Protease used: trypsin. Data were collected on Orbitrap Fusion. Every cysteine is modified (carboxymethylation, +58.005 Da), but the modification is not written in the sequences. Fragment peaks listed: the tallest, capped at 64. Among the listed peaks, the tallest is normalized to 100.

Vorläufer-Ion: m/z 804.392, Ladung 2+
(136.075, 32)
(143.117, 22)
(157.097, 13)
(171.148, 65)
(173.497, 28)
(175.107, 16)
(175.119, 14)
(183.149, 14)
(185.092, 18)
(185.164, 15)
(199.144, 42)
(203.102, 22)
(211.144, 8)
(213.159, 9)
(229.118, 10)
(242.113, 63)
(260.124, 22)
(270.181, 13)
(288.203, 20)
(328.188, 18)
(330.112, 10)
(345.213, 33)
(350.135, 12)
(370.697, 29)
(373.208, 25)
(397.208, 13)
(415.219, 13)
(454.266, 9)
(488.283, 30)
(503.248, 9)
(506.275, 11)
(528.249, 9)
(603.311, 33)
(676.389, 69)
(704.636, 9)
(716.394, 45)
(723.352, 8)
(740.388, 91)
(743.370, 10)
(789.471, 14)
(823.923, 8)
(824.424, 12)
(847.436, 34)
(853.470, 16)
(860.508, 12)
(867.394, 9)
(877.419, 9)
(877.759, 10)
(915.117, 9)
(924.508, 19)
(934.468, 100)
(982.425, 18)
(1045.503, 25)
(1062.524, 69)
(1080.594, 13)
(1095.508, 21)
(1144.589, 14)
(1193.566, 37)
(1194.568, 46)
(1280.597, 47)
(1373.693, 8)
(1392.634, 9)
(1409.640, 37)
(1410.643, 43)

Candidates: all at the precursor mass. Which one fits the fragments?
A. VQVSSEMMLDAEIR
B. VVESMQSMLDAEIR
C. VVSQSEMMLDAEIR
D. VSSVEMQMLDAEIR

Option B: VVESMQSMLDAEIR. Match counts for b and y ions: 7 for A, 14 for B, 9 for C and 7 for D.

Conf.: 99%
Peak labels: 171.148 is a2; 175.119 is y1; 199.144 is b2; 229.118 is int(VE); 288.203 is y2; 328.188 is b3; 397.208 is b4-H2O; 415.219 is b4; 488.283 is y4; 528.249 is b5-H2O; 603.311 is y5; 716.394 is y6; 847.436 is y7; 934.468 is y8; 1045.503 is y9-NH3; 1062.524 is y9; 1193.566 is y10; 1194.568 is y10 M+1; 1280.597 is y11; 1409.640 is y12; 1410.643 is y12 M+1
Further peaks fit a co-eluting peptide: TTGIVLDSGDGVTHNVPIYEGYALPHAIM(ox)R, 4+, precursor 803.91. Ions: 203.102 is b2; 260.124 is b3; 373.208 is b4; 506.275 is y4; 740.388 is y6; 853.470 is y7; 924.508 is y8; 1144.589 is y10